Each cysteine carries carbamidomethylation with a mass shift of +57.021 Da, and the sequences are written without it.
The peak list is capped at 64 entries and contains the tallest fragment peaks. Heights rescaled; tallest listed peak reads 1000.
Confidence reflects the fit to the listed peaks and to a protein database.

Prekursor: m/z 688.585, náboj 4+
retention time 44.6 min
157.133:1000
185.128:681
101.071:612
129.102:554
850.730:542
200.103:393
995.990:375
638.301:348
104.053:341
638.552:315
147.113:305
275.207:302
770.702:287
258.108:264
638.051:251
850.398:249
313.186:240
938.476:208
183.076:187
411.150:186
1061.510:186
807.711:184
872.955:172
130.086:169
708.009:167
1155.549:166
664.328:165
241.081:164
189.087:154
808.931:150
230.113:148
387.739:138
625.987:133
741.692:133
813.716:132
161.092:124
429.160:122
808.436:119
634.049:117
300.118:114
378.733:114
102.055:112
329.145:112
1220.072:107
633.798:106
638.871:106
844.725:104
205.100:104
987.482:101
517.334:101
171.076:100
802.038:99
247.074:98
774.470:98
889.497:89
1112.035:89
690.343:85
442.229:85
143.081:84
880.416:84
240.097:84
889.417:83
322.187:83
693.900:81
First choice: LAQESTMDMENDKQQLDEKLEKK - 0.99
Explained intensity: 71%
Backbone bonds with an ion: 15 of 22
Organism: Homo sapiens
Precursor neutral mass: 2750.311 Da
Residues the ladder does not order: L1-A2, N11-D12, K13-L16, E18-K19, L20-E21
Interpreted peaks:
- 101.071: immonium Q
- 102.055: immonium E
- 104.053: immonium M
- 129.102: y1-H2O
- 130.086: y1-NH3
- 147.113: y1
- 157.133: a2
- 161.092: internal-ST-CO
- 171.076: internal-ST-H2O
- 185.128: b2
- 189.087: internal-ST
- 200.103: internal-AQ
- 230.113: internal-QE-CO
- 240.097: internal-QE-H2O
- 247.074: internal-MD
- 258.108: internal-QE
- 275.207: y2
- 313.186: b3
- 329.145: internal-AQE
- 378.733: y6-H2O^2+
- 387.739: y6^2+
- 442.229: b4
- 517.334: y4
- 625.987: y15^3+
- 664.328: y16^3+
- 693.900: y11^2+
- 708.009: y17^3+
- 741.692: y18^3+
- 770.702: y19^3+
- 774.470: y6
- 808.436: y13^2+
- 808.931: y13^2+ 13C
- 813.716: y20^3+
- 872.955: y14^2+
- 889.497: y7
- 938.476: y15^2+
- 987.482: y16-NH3^2+
- 995.990: y16^2+
- 1061.510: y17^2+
- 1112.035: y18^2+
- 1155.549: y19^2+
- 1220.072: y20^2+

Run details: The sample was obtained from Homo sapiens. The sample: method: strong cation exchange fractionation; extract: strong cation exchange peptide fraction; fraction: SCX fraction 5. The protease here was trypsin. Peptide fragmentation: HCD.